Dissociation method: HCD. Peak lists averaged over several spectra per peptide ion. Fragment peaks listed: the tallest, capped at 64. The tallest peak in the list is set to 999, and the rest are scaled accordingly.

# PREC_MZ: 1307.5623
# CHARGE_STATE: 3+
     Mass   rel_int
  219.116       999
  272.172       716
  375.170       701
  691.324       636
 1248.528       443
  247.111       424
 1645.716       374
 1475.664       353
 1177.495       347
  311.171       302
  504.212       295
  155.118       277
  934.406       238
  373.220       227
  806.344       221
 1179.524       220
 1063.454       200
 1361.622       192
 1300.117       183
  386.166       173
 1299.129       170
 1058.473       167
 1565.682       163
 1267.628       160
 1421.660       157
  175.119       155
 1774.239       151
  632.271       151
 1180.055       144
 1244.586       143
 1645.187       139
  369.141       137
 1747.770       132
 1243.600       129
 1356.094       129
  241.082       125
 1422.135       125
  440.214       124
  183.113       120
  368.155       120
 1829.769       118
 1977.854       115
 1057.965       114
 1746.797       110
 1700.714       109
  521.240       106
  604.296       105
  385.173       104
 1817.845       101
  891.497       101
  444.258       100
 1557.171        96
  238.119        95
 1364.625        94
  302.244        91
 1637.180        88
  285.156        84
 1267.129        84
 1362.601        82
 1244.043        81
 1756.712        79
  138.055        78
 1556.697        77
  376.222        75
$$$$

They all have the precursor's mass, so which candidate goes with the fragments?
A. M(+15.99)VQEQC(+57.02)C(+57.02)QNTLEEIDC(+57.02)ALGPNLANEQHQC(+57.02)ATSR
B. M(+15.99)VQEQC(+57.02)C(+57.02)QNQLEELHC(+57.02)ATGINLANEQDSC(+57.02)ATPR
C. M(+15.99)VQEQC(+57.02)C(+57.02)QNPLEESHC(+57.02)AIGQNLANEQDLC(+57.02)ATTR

Best fit: B

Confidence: very high, 99%
Fragment assignments:
219.12,a2
272.17,y2
375.17,b3
691.32,y6
1248.53,y11
247.11,b2
1645.72,y28++ isotope
1475.66,y13
1177.50,y10
311.17,b3-CH4SO
504.21,b4
934.41,y8
373.22,y3
806.34,y7
1063.45,y9
1361.62,y12
1300.12,y23++
386.17,int. QEQ
1058.47,y19++ isotope
175.12,y1
632.27,b5
1645.19,y28++
369.14,int. HC(+57.02)A
440.21,b4-CH4SO
183.11,b2-CH4SO
368.16,int. QEQ-H2O
1977.85,y18
1057.97,y19++
1746.80,y16
1700.71,y29-NH3++
604.30,y5
1817.85,y17
444.26,y4
285.16,int. GIN
1556.70,y27-NH3++